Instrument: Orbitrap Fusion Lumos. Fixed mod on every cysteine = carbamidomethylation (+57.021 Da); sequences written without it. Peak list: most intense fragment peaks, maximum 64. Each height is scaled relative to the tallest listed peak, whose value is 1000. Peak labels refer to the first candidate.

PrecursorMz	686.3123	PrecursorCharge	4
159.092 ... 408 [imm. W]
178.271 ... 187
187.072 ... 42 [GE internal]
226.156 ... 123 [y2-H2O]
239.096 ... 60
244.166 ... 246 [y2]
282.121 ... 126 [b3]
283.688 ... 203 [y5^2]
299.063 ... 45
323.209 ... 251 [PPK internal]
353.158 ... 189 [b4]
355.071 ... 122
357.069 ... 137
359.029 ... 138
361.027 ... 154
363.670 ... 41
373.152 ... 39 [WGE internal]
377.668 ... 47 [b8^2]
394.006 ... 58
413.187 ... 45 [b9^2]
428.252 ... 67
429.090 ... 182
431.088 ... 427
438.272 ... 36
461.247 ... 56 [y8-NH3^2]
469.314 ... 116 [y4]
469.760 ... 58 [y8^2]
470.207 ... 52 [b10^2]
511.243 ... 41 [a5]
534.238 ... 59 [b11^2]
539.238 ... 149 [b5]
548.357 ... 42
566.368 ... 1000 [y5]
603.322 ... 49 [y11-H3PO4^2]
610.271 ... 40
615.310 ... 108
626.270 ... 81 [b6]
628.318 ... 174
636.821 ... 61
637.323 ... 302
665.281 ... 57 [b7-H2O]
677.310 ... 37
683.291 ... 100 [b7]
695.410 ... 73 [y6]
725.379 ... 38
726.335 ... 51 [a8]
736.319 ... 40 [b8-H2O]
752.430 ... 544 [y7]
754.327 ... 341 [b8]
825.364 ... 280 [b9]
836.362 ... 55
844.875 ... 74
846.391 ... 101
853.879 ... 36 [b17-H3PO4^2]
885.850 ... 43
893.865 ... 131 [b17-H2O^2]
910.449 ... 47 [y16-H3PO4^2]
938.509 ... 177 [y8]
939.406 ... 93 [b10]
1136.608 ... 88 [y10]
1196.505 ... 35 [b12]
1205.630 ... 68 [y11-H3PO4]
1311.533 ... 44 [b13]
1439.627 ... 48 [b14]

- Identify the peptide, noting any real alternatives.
  SGHAWSGAANQEDKS(+79.97)PTWGEPPKPK
Confidence: near certain
Alternatives: none found

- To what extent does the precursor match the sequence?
  The computed m/z is 686.3132; the error is therefore -1.2 ppm.

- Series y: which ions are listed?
  y2, y4, y5, y6, y7, y8 and y10.

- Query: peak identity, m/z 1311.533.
  The peak at m/z 1311.533 belongs to b13, i.e. the first 13 residues (SGHAWSGAANQED), charge 1+.

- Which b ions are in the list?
  b3, b4, b5, b6, b7, b8, b9, b10, b11, b12, b13 and b14.